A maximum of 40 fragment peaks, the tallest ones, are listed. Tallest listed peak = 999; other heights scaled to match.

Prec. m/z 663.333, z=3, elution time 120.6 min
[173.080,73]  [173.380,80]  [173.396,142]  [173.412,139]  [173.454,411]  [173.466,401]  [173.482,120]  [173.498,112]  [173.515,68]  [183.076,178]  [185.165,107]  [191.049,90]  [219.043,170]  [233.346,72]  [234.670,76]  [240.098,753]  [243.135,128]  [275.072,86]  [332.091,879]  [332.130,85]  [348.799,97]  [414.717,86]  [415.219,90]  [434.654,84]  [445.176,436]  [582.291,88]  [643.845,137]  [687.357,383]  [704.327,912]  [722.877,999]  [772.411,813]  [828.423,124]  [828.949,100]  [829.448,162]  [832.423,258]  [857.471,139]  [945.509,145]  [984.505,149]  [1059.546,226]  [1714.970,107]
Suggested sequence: [Acetyl]-AC[Carboxymethyl]GLVASNLNLKPGEC[Carboxymethyl]LK
ID confidence: very strong
Lower-ranked matches: none found
Elemental formula: C84H142N22O29S2 | Intensity explained: 62% | Cleavages seen: 10 of 17 | Protein: Galectin-1 (Lgals1, P16045) | Position in protein: 2-19 | Taxon: Mus musculus | Order taken from the database: A1-C2, N8-L9, P13-K18
Annotated peaks: 191.049 [int C[Carboxymethyl]G-28], 219.043 [int C[Carboxymethyl]G], 275.072 [b2], 332.091 [b3], 332.130 [int C[Carboxymethyl]GL], 445.176 [b4], 643.845 [y11^2], 687.357 [y12^2], 704.327 [y6], 722.877 [y13^2], 772.411 [y14^2], 828.949 [y15^2], 829.448 [y15^2 M+1], 832.423 [y7], 857.471 [y16^2], 945.509 [y8], 1059.546 [y9]

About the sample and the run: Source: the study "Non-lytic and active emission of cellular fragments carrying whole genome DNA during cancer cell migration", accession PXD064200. The sample originates from Mus musculus. Proteins were digested with trypsin. The instrument was Orbitrap Fusion.